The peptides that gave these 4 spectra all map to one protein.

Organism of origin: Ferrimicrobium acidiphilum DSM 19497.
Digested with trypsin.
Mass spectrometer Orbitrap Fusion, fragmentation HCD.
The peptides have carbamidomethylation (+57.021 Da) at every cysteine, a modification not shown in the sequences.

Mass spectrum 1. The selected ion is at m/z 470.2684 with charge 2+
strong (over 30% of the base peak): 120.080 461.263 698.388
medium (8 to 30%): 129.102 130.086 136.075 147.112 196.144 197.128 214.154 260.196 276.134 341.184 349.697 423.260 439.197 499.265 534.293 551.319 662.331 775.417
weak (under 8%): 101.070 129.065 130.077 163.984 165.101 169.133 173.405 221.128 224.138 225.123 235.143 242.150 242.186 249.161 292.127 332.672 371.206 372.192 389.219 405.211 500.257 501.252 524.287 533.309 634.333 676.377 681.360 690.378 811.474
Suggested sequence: QIFQYLK (secure)
What each peak is:
mz,ion
101.070,a1
120.080,immonium F
129.102,y1-H2O
130.086,y1-NH3
136.075,immonium Y
147.112,y1
214.154,a2
224.138,b2-H2O
225.123,b2-NH3
242.150,b2
242.186,y2-H2O
260.196,y2
276.134,int. FQ
292.127,int. QY
341.184,y5-NH3^2
349.697,y5^2
371.206,b3-H2O
372.192,b3-NH3
389.219,b3
405.211,int. QYL
423.260,y3
439.197,int. FQY
461.263,precursor-H2O^2
499.265,b4-H2O
533.309,y4-H2O
534.293,y4-NH3
551.319,y4
662.331,b5-H2O
681.360,y5-NH3
698.388,y5
775.417,b6-H2O
811.474,y6

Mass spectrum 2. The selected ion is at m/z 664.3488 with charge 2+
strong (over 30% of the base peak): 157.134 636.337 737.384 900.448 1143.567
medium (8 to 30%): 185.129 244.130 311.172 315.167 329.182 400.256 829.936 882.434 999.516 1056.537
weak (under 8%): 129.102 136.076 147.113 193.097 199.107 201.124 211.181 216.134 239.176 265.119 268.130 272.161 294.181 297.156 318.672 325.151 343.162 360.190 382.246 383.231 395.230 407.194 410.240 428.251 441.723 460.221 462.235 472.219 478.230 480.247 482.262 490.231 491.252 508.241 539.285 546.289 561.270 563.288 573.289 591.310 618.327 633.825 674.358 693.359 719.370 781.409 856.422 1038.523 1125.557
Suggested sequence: AISGVYTPGSTFK (secure)
What each peak is:
mz,ion
129.102,y1-H2O
136.076,immonium Y
147.113,y1
157.134,a2
185.129,b2
199.107,int. TP
201.124,int. IS
244.130,int. SGV
265.119,int. YT
272.161,b3
294.181,y2
311.172,b4-H2O
318.672,y6^2
329.182,b4
343.162,int. TPGS
360.190,y7-H2O^2
395.230,y3
400.256,a5
407.194,int. SGVY
410.240,b5-H2O
428.251,b5
441.723,y8-H2O^2
482.262,y4
490.231,int. PGSTF
491.252,y9-H2O^2
539.285,y5
563.288,y11-H2O^2
591.310,b6
618.327,y6-H2O
636.337,y6
674.358,b7-H2O
719.370,y7-H2O
737.384,y7
882.434,y8-H2O
900.448,y8
999.516,y9
1038.523,y10-H2O
1056.537,y10
1125.557,y11-H2O
1143.567,y11

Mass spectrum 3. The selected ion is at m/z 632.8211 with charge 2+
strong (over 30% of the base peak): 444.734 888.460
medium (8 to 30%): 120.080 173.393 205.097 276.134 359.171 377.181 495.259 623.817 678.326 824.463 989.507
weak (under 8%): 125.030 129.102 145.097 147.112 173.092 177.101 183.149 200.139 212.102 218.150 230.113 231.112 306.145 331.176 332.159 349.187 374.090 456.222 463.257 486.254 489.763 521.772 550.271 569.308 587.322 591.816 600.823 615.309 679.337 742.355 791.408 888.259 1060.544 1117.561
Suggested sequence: FGATPIQNM(ox)AAK (secure)
What each peak is:
mz,ion
120.080,immonium F
129.102,y1-H2O
145.097,int. AT-CO
147.112,y1
173.092,int. AT
177.101,a2
200.139,y2-H2O
205.097,b2
212.102,int. GAT-H2O
218.150,y2
230.113,int. GAT
276.134,b3
349.187,a4
359.171,b4-H2O
377.181,b4
444.734,y8^2
456.222,b5-H2O
463.257,y9-CH4SO^2
486.254,y9-H2O^2
495.259,y9^2
521.772,y10-H2O^2
569.308,b6-H2O
587.322,b6
600.823,precursor-CH4SO^2
623.817,precursor-H2O^2
678.326,y6
791.408,y7
824.463,y8-CH4SO
888.460,y8
989.507,y9
1060.544,y10
1117.561,y11

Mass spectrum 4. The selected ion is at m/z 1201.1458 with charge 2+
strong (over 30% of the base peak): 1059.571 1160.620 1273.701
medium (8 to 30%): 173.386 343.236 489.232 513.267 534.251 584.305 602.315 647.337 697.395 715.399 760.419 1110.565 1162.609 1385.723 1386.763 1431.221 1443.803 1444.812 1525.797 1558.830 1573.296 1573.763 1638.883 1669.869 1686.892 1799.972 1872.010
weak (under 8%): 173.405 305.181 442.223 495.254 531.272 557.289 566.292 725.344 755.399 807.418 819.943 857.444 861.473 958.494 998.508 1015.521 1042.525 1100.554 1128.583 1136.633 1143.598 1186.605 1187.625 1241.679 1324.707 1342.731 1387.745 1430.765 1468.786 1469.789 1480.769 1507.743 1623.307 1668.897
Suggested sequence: LATSSAALQDGLLTPTTIINDTGK (secure)
What each peak is:
mz,ion
305.181,y3
442.223,b5-H2O
513.267,b6-H2O
531.272,b6
534.251,y5
584.305,b7-H2O
602.315,b7
647.337,y6
697.395,b8-H2O
715.399,b8
760.419,y7
861.473,y8
958.494,b10
1015.521,b11
1042.525,y10-NH3
1059.571,y10
1100.554,y22-NH3^2
1110.565,b12-H2O
1128.583,b12
1143.598,y11-NH3
1160.620,y11
1241.679,b13
1273.701,y12
1324.707,b14-H2O
1342.731,b14
1386.763,y13
1443.803,y14
1444.812,y14 M+1
1558.830,y15
1668.897,y16-H2O
1669.869,y16-NH3
1686.892,y16
1799.972,y17

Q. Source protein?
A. Penicillin-binding protein PbpB (pbpB1, A0A0D8FXR8).

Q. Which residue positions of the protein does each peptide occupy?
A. AISGVYTPGSTFK (329-341), LATSSAALQDGLLTPTTIINDTGK (342-365), FGATPIQNMAAK (417-428), QIFQYLK (622-628).

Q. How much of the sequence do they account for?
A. 56/691 residues (8%).